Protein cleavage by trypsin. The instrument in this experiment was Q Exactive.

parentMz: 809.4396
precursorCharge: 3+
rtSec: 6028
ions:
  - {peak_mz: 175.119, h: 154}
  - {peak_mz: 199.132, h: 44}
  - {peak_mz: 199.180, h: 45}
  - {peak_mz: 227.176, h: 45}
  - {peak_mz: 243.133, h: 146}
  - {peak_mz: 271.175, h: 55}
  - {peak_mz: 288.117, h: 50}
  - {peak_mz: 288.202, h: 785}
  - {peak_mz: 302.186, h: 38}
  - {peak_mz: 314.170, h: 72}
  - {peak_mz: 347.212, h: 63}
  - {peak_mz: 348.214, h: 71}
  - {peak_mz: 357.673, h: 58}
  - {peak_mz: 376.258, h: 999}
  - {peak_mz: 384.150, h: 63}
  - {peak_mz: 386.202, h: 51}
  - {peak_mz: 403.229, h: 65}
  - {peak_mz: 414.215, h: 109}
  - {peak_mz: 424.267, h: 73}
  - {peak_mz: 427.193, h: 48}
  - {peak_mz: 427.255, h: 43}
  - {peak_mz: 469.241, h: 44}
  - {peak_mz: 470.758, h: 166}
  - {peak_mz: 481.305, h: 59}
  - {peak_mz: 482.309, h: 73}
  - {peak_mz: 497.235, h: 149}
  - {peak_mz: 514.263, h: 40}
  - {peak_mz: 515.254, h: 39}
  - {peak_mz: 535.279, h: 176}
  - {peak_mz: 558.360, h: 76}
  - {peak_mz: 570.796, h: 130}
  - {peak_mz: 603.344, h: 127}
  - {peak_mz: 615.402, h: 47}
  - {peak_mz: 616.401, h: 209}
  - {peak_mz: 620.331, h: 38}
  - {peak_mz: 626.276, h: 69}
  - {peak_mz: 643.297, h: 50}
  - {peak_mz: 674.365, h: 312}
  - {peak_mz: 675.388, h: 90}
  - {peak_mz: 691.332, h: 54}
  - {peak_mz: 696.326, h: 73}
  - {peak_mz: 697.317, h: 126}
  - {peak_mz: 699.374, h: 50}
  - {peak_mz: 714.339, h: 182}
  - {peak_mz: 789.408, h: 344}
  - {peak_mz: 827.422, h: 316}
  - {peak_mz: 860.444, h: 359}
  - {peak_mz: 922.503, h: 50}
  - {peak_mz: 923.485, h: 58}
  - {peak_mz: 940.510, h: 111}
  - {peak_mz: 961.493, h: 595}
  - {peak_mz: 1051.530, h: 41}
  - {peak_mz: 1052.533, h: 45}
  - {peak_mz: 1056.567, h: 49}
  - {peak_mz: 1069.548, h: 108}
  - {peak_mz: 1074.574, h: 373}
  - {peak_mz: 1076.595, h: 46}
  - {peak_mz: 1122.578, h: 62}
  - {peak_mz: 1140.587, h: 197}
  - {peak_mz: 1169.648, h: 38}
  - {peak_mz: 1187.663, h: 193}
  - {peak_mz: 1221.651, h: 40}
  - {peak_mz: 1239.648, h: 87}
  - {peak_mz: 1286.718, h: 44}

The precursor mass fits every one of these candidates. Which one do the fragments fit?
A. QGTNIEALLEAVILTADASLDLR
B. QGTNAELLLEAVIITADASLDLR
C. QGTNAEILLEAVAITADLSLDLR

QGTNIEALLEAVILTADASLDLR, option A. The counts of b and y ions that match are 18 for A, 16 for B and 12 for C.

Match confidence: 0.99
Matched peaks:
175.119  y1
199.180  internal-LL-CO
227.176  internal-LL
243.133  internal-IE
271.175  y2-NH3
288.117  internal-TAD
288.202  y2
314.170  internal-IEA
384.150  b4-NH3
386.202  y3-NH3
403.229  y3
427.255  internal-IEAL
497.235  b5-NH3
514.263  b5
603.344  y5
626.276  b6-NH3
643.297  b6
696.326  b7-H2O
697.317  b7-NH3
714.339  b7
789.408  y7
827.422  b8
860.444  y8
922.503  b9-H2O
923.485  b9-NH3
940.510  b9
961.493  y9
1051.530  b10-H2O
1052.533  b10-H2O 13C
1056.567  y10-H2O
1069.548  b10
1074.574  y10
1122.578  b11-H2O
1140.587  b11
1169.648  y11-H2O
1187.663  y11
1221.651  b12-H2O
1239.648  b12
1286.718  y12